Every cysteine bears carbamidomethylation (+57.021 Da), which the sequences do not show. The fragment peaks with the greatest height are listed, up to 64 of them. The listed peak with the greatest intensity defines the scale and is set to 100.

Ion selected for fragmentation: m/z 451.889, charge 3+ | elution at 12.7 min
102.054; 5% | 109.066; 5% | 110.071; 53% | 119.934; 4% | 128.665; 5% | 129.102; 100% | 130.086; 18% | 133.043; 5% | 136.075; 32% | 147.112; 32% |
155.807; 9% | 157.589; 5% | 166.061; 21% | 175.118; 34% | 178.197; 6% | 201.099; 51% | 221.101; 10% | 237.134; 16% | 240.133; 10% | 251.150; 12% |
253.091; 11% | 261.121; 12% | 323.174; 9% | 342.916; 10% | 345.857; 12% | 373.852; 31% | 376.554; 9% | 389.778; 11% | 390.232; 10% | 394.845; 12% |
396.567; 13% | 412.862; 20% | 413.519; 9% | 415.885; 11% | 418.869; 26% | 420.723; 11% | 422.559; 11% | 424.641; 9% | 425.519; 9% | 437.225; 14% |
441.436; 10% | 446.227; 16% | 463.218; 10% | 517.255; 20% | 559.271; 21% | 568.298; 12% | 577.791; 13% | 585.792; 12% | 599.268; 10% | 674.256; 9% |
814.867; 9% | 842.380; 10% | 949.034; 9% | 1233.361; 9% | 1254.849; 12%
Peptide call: VHTGERSYNYK (about even, 60%); alternatively something unlisted (about even, 40%)
Precursor neutral mass: 1352.645 Da
Marked peaks: 102.054: Imm-E, 110.071: Imm-H, 129.102: y1-H2O, 130.086: y1-NH3, 136.075: Imm-Y, 147.112: y1, 237.134: b2, 418.869: y10³⁺, 559.271: y9²⁺

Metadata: Recorded for this sample: run type: standard. Fragmentation type: HCD. Material: synthetic peptides.